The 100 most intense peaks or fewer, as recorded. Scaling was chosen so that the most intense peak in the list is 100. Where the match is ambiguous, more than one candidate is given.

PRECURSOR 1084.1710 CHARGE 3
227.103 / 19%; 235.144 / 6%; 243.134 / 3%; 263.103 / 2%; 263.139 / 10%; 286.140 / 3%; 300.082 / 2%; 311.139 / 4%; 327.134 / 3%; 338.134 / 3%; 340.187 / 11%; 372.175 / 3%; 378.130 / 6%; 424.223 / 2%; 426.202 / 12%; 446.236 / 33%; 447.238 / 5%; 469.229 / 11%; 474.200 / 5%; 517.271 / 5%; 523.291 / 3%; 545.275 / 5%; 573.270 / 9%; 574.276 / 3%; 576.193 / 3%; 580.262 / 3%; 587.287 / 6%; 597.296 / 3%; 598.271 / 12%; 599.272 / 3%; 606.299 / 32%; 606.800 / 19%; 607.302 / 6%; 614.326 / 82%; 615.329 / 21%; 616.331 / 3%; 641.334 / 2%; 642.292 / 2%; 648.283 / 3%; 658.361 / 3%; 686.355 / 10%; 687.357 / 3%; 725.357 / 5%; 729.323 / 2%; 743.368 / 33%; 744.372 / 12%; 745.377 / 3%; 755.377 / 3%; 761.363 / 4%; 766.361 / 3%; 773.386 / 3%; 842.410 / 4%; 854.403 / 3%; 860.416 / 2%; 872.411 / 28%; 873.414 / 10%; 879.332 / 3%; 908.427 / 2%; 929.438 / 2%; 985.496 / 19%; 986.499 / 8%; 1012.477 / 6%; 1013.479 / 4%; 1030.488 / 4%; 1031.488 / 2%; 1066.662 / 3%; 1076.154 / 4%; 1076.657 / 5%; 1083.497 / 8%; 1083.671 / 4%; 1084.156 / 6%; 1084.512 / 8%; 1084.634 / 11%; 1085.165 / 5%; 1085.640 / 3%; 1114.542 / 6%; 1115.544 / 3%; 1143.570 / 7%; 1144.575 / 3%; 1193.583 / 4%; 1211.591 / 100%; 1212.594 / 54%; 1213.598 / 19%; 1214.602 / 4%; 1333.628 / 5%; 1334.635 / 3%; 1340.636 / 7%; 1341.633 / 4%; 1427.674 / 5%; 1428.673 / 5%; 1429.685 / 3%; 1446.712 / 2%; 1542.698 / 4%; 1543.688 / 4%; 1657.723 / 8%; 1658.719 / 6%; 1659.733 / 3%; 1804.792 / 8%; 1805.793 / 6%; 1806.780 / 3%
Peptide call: VYYFISSSTLGDIFDDSEPELEEPAPSSR - very strong, 99%
PTMs: none
Calculated monoisotopic mass: 3249.4877 Da
Cleavages seen: 20 of 28
Organism: Synechocystis sp.
Stretches of unproven order: V1-Y2, S8-D12, P26-R29
Peak labels: 227.10 [int(EP)]; 235.14 [a2]; 243.13 [int(EL)]; 263.10 [int(FD)]; 263.14 [b2]; 286.14 [int(LGD)]; 311.14 [int(YF)]; 327.13 [int(YY)]; 340.19 [int(PEL)]; 372.18 [int(ELE)]; 378.13 [int(FDD)]; 424.22 [int(YFI)]; 426.20 [b3]; 446.24 [y4]; 447.24 [y4 iso1]; 469.23 [int(EPEL)]; 474.20 [int(YYF)]; 517.27 [y5]; 545.28 [a4]; 573.27 [b4]; 574.28 [b4 iso1]; 587.29 [int(YYFI)]; 597.30 [y6-NH3]; 598.27 [int(PELEE)]; 599.27 [int(PELEE) iso1]; 606.30 [y11^2]; 606.80 [y11^2 iso1]; 607.30 [y11^2 iso2]; 614.33 [y6]; 615.33 [y6 iso1]; 616.33 [y6 iso2]; 658.36 [a5]; 686.36 [b5]; 687.36 [b5 iso1]; 725.36 [y7-H2O]; 743.37 [y7]; 744.37 [y7 iso1]; 745.38 [y7 iso2]; 755.38 [b6-H2O]; 773.39 [b6]; 842.41 [b7-H2O]; 854.40 [y8-H2O]; 860.42 [b7]; 872.41 [y8]; 873.41 [y8 iso1]; 929.44 [b8-H2O]; 985.50 [y9]; 986.50 [y9 iso1]; 1030.49 [b9-H2O]; 1031.49 [b9-H2O iso1]; 1114.54 [y10]; 1115.54 [y10 iso1]; 1143.57 [b10-H2O]; 1144.58 [b10-H2O iso1]; 1193.58 [y11-H2O]; 1211.59 [y11]; 1212.59 [y11 iso1]; 1213.60 [y11 iso2]; 1214.60 [y11 iso3]; 1333.63 [b12]; 1334.64 [b12 iso1]; 1340.64 [y12]; 1341.63 [y12 iso1]; 1427.67 [y13]; 1428.67 [y13 iso1]; 1429.69 [y13 iso2]; 1446.71 [b13]; 1542.70 [y14]; 1543.69 [y14 iso1]; 1657.72 [y15]; 1658.72 [y15 iso1]; 1659.73 [y15 iso2]; 1804.79 [y16]; 1805.79 [y16 iso1]

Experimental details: Origin (species): Synechocystis sp. PCC 6803 substr. GT-I. Bead-beating lysis in 8 M urea/TEAB, DTT/CAA reduction-alkylation, Lys-C then trypsin digestion, C18 Sep-Pak cleanup; nanoLC on 50 cm C18 column, 90 min gradient, Q Exactive HF data-dependent Top 8 acquisition. Conditions of this sample: strain: PCC 6803 substrain GT-I; material: cells; medium: BG-11; setting: turbidostat photobioreactor, artificial day-night light regime, 7% CO2. Proteolysis was carried out with trypsin. Data were collected with HCD fragmentation on Q Exactive HF.